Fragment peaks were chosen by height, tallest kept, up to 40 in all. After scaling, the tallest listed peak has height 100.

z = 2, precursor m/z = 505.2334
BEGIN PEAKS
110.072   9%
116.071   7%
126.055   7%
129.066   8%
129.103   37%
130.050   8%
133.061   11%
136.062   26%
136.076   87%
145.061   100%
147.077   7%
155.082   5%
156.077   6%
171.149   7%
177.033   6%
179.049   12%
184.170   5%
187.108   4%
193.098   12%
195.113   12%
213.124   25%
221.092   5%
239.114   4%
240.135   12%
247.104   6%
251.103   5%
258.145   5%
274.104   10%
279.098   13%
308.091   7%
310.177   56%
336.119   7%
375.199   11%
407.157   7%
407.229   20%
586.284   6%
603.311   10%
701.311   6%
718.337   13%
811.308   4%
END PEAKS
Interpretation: AGYDVEKNN
P(correct): 0.99
Mods: none | Formula: C42H64N12O17 | Matched intensity: 28% | Bonds covered: 6 of 8 | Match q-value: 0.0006 | Precursor neutral mass: 1008.452 Da | Residues the ladder does not order: A1-G2, V5-E6
Labelled peaks:
129.066 b2
133.061 y1
136.076 imm. Y
247.104 y2
336.119 int GYD
375.199 y3
407.157 b4
586.284 y5-NH3
603.311 y5
701.311 y6-NH3
718.337 y6

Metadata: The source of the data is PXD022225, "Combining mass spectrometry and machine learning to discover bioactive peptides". The sample was prepared from Mus musculus. Digestion protocol: none (no protease). Fragmentation type: HCD.